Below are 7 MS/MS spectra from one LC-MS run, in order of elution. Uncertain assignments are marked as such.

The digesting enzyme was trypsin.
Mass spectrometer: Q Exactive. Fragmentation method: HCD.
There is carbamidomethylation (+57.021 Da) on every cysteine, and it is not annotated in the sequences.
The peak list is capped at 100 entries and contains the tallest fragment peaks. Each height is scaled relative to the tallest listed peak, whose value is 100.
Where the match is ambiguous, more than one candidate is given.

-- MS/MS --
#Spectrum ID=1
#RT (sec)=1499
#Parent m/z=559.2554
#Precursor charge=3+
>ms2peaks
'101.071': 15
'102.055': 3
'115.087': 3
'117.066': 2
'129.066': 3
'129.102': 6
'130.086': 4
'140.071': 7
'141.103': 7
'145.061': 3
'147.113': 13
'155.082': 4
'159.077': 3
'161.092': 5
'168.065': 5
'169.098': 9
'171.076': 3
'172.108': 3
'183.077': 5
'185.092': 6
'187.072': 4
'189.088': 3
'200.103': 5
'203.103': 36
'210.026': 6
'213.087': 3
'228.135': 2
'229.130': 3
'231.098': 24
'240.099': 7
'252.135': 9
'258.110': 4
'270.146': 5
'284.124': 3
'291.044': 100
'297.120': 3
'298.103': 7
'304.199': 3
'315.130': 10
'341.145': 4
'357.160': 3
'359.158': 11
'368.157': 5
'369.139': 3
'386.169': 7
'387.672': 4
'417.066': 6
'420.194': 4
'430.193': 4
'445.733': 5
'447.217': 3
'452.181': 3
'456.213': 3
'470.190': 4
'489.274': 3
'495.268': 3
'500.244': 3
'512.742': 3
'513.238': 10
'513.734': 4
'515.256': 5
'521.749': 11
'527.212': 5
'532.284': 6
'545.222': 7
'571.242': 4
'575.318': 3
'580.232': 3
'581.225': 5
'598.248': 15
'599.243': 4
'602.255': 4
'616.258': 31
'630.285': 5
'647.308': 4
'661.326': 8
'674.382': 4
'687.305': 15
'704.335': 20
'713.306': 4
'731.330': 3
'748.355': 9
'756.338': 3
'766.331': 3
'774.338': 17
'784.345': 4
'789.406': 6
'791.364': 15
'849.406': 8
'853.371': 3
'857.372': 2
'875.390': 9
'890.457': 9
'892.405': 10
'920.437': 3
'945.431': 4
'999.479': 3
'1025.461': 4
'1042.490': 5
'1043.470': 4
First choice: TEQADAPATSGDNNR[Deamidated]K - fairly high
Modifications: citrullination on R15; Cleavages seen: 13 of 15
Fragment matches:
| m/z | ion |
|---|---|
| 147.113 | y1 |
| 304.199 | y2 |
| 532.284 | y4 |
| 647.308 | y5 |
| 704.335 | y6 |
| 791.364 | y7 |
| 892.405 | y8 |
| 231.098 | b2 |
| 359.158 | b3 |
| 430.193 | b4 |
| 545.222 | b5 |
| 616.258 | b6 |
| 713.306 | b7 |
| 784.345 | b8 |
| 129.102 | y1-18 |
| 130.086 | y1-17 |
| 515.256 | y4-17 |
| 630.285 | y5-17 |
| 687.305 | y6-17 |
| 774.338 | y7-17 |
| 387.672 | y7-17^2 |
| 875.390 | y8-17 |
| 945.431 | y9-18 |
| 1042.490 | y10-18 |
| 1043.470 | y10-17 |
| 521.749 | y10-18^2 |
| 213.087 | b2-18 |
| 341.145 | b3-18 |
| 527.212 | b5-18 |
| 598.248 | b6-18 |
| 766.331 | b8-18 |
| 203.103 | a2 |
| 117.066 | int SG-28 |
| 141.103 | int AP-28 |
| 145.061 | int SG |
| 159.077 | int AD-28 |
| 161.092 | int TS-28 |
| 169.098 | int AP |
| 171.076 | int TS-18 |
| 172.108 | int QA-28 |
| 187.072 | int AD |
| 189.088 | int TS |
| 200.103 | int QA |
| 240.099 | int EQ-18 |
| 252.135 | int PAT-18 |
| 258.110 | int EQ |
| 270.146 | int PAT |
| 284.124 | int DAP |
| 315.130 | int QAD |
| 386.169 | int QADA |
| 101.071 | imm. Q |
| 102.055 | imm. E |

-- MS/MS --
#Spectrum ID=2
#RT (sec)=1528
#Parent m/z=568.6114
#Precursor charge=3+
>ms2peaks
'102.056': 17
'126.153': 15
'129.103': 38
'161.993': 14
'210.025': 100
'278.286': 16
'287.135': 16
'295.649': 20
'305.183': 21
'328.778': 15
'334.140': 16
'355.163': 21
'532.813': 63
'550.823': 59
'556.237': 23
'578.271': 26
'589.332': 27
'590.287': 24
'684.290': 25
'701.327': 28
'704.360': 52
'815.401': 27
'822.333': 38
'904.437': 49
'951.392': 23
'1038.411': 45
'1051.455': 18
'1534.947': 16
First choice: KESNNQVAEN[Deamidated]GVQTGK - fairly high
Modifications: deamidation on N10; Cleavages seen: 6 of 15
Fragment matches:
| m/z | ion |
|---|---|
| 305.183 | y3 |
| 589.332 | y6 |
| 704.360 | y7 |
| 904.437 | y9 |
| 287.135 | b5^2 |
| 701.327 | b6 |
| 129.103 | y1-18 |
| 815.401 | y8-18 |
| 556.237 | b5-17 |
| 684.290 | b6-17 |
| 102.056 | imm. E |

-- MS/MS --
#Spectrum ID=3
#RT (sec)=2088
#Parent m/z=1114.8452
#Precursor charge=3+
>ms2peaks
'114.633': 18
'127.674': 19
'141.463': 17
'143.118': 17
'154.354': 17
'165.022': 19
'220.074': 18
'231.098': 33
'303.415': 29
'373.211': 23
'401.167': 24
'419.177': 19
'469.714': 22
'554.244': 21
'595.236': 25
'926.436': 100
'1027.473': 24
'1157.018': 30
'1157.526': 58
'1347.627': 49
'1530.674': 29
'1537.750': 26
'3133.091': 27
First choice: TESTETPAAAAPEKTPTEN[Deamidated]GTTETPPEETPEK - low
Fragment matches:
| m/z | ion |
|---|---|
| 373.211 | y3 |
| 926.436 | y8 |
| 1530.674 | y14 |
| 1157.018 | y21^2 |
| 1347.627 | y26^2 |
| 231.098 | b2 |
| 419.177 | b4 |
| 401.167 | b4-18 |
| 554.244 | int PPEET |
| 1157.526 | y21^2 13C |

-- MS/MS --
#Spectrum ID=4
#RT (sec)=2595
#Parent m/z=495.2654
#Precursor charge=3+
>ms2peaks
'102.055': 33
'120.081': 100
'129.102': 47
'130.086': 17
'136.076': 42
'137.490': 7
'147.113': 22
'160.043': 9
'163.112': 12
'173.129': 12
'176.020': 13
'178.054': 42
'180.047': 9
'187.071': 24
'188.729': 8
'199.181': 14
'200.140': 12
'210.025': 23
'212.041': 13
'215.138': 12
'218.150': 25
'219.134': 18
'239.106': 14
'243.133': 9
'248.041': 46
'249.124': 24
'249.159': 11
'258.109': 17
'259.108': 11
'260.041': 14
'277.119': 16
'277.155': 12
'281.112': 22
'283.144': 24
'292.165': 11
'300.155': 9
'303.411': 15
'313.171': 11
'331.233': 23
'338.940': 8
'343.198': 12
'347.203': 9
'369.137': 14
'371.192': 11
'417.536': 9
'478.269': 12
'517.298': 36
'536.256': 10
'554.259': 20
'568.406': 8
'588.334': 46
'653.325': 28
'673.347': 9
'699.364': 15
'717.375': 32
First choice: FYKDVLEAGELAK isolated at M+1 - high
Modifications: none; Cleavages seen: 8 of 12
Fragment matches:
| m/z | ion |
|---|---|
| 147.113 | y1 |
| 218.150 | y2 |
| 331.233 | y3 |
| 517.298 | y5 |
| 588.334 | y6 |
| 717.375 | y7 |
| 554.259 | b4 |
| 653.325 | b5 |
| 129.102 | y1-18 |
| 130.086 | y1-17 |
| 200.140 | y2-18 |
| 699.364 | y7-18 |
| 283.144 | a2 |
| 187.071 | int GE |
| 215.138 | int LE-28 |
| 243.133 | int LE |
| 258.109 | int EAG |
| 292.165 | int YK |
| 300.155 | int GEL |
| 343.198 | int KDV |
| 371.192 | int LEAG |
| 102.055 | imm. E |
| 120.081 | imm. F |
| 136.076 | imm. Y |

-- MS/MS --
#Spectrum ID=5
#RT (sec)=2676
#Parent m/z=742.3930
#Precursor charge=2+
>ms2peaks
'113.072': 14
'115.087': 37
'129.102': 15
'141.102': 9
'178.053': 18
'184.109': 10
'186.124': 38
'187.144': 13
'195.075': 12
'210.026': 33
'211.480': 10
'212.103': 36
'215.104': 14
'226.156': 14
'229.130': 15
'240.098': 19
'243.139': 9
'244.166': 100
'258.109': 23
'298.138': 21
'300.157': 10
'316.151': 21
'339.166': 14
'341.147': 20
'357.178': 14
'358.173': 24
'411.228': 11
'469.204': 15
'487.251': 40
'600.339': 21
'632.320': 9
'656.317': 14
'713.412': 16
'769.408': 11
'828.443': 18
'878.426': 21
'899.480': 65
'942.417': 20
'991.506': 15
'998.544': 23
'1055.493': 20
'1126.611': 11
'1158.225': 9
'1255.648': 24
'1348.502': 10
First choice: AREQVADLIGADPK isolated at M+1 - medium; else AREQ[Deamidated]VADLIGADPK - very low
A deamidated peptide is hard to tell from a heavier isotope of the unmodified one.
Fragment matches, taking the likeliest candidate:
| m/z | ion |
|---|---|
| 244.166 | y2 |
| 487.251 | y5 |
| 600.339 | y6 |
| 713.412 | y7 |
| 828.443 | y8 |
| 899.480 | y9 |
| 998.544 | y10 |
| 1126.611 | y11 |
| 1255.648 | y12 |
| 129.102 | y1-18 |
| 226.156 | y2-18 |
| 300.157 | int ADL |
| 339.166 | int EQV-18 |
| 341.147 | int GADP |
| 357.178 | int EQV |

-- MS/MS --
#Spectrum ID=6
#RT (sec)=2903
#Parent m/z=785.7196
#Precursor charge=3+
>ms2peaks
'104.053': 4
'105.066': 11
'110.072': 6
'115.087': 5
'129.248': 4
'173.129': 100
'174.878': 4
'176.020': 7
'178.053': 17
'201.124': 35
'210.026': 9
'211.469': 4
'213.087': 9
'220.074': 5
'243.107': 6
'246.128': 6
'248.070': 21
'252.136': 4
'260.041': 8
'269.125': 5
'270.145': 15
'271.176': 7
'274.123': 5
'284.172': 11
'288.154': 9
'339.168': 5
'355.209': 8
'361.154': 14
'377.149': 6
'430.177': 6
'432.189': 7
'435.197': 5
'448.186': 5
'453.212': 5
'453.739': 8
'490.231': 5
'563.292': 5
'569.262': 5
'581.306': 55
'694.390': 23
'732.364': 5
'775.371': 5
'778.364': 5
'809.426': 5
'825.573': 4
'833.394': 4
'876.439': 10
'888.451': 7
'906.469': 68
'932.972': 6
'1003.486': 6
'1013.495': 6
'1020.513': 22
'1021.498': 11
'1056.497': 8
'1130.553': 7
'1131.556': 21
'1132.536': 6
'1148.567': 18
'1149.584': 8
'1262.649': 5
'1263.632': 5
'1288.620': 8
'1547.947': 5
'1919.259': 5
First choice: SLSCLASSMIRQN[Deamidated]PDLPEAHK - low; else SLSCLASSMIRQNPDLPEAHK isolated at M+1 - very low; else SLSCLASSMIRQ[Deamidated]NPDLPEAHK - very low
A deamidated peptide is hard to tell from a heavier isotope of the unmodified one.
Fragment matches, taking the likeliest candidate:
| m/z | ion |
|---|---|
| 284.172 | y2 |
| 355.209 | y3 |
| 581.306 | y5 |
| 694.390 | y6 |
| 906.469 | y8 |
| 453.739 | y8^2 |
| 1021.498 | y9 |
| 201.124 | b2 |
| 288.154 | b3 |
| 448.186 | b4 |
| 563.292 | y5-18 |
| 888.451 | y8-18 |
| 1003.486 | y9-18 |
| 1132.536 | y10-17 |
| 1288.620 | y11-17 |
| 270.145 | b3-18 |
| 430.177 | b4-18 |
| 173.129 | a2 |
| 213.087 | int N[Deamidated]P |
| 220.074 | int SC-28 |
| 246.128 | int CL-28 |
| 248.070 | int SC |
| 274.123 | int CL |
| 361.154 | int LSC |
| 377.149 | int ASSM |
| 432.189 | int SCLA |
| 435.197 | int PEAH |
| 104.053 | imm. M |
| 110.072 | imm. H |

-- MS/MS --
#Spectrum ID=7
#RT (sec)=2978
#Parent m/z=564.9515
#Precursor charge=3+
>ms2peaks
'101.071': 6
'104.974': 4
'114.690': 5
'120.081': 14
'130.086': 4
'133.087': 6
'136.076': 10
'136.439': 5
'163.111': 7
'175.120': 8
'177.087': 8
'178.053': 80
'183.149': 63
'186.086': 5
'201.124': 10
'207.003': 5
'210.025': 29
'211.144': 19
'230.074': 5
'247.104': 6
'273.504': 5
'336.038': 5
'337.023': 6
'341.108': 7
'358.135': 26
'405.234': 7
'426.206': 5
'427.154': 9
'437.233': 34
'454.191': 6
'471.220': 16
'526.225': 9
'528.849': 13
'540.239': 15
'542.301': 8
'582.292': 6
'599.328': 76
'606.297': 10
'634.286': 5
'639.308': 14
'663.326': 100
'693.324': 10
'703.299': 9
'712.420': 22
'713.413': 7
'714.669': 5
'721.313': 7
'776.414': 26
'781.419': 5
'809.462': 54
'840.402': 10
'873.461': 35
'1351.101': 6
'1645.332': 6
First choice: N[Deamidated]GGQIYSVPIGGM[Oxidation]VQR - fairly high
Modifications: deamidation on N1 and oxidation on M13; Cleavages seen: 10 of 15
Fragment matches:
| m/z | ion |
|---|---|
| 175.120 | y1 |
| 606.297 | y5 |
| 663.326 | y6 |
| 776.414 | y7 |
| 873.461 | y8 |
| 437.233 | y8^2 |
| 230.074 | b3 |
| 358.135 | b4 |
| 471.220 | b5 |
| 634.286 | b6 |
| 721.313 | b7 |
| 542.301 | y5-64 |
| 599.328 | y6-64 |
| 809.462 | y8-64 |
| 405.234 | y8-64^2 |
| 341.108 | b4-17 |
| 454.191 | b5-17 |
| 703.299 | b7-18 |
| 693.324 | a7 |
| 101.071 | imm. Q |
| 136.076 | imm. Y |